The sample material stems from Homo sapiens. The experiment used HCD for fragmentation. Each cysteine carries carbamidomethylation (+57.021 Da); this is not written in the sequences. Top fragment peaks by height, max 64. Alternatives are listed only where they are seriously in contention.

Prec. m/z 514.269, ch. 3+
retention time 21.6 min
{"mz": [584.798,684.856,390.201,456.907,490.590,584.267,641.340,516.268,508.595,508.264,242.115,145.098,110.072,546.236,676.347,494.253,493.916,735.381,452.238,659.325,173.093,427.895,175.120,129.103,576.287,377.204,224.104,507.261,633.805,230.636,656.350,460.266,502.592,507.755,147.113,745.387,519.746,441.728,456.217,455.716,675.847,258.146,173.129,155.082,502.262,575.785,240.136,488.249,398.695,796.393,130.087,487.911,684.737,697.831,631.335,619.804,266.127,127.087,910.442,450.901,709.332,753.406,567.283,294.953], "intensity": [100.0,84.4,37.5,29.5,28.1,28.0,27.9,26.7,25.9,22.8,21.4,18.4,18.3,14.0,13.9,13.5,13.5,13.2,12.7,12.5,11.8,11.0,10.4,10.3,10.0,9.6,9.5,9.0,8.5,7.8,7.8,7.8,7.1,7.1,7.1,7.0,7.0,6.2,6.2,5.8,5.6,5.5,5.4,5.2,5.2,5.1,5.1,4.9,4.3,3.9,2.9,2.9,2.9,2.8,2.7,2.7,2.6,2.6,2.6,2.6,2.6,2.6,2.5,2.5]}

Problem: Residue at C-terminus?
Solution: Arginine, symbol R.

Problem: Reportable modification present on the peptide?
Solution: No modifications to list.

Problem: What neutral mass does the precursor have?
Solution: Evaluating 3 × (m/z − 1.00728) gives 1539.785 Da.

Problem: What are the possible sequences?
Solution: ATSIHQSQLDRER
Confidence: 0.99
Also possible: none found

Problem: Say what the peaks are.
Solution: 584.80 y9^2; 684.86 y11^2; 456.91 y11^3; 490.59 y12^3; 641.34 y10^2; 516.27 y8^2; 508.60 parent-17^3; 508.26 parent-18^3; 242.12 b3-18; 145.10 a2; 110.07 imm. H; 676.35 y11-17^2; 735.38 y12^2; 452.24 y7^2; 173.09 b2; 427.90 y10^3; 175.12 y1; 576.29 y9-17^2; 507.26 y8-18^2; 230.64 y3^2; 460.27 y3; 507.76 y8-17^2; 675.85 y11-18^2; 155.08 b2-18; 266.13 internal HQ